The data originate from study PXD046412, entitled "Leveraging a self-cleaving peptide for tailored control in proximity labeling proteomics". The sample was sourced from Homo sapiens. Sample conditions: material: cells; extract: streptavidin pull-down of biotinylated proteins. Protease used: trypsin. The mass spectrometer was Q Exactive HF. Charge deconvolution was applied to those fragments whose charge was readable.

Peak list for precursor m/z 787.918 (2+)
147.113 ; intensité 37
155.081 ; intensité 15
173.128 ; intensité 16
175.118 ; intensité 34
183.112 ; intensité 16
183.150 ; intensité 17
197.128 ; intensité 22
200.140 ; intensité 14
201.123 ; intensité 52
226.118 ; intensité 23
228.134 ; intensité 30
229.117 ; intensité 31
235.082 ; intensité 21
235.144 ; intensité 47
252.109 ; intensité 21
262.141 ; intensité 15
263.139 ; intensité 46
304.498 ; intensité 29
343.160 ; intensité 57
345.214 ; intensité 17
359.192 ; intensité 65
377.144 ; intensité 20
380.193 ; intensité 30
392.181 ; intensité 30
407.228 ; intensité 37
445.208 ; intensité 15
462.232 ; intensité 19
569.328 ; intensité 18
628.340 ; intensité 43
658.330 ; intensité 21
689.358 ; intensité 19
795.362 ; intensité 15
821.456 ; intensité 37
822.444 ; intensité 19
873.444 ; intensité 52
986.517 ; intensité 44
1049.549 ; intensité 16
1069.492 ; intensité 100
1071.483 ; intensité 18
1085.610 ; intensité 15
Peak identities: y1 at 147.113 | y3 at 407.228 | y6 at 689.358 | y8 at 873.444 | y9 at 986.517 | y10 at 1085.610 | b2 at 228.134 | b3 at 343.160 | a2 at 200.140 | internal NDF at 377.144 | internal PGPQ at 380.193
Proposed sequence: INDFVLSPGPQPYK [90%]
Intensity explained: 30% | Cleavages seen: 8 of 13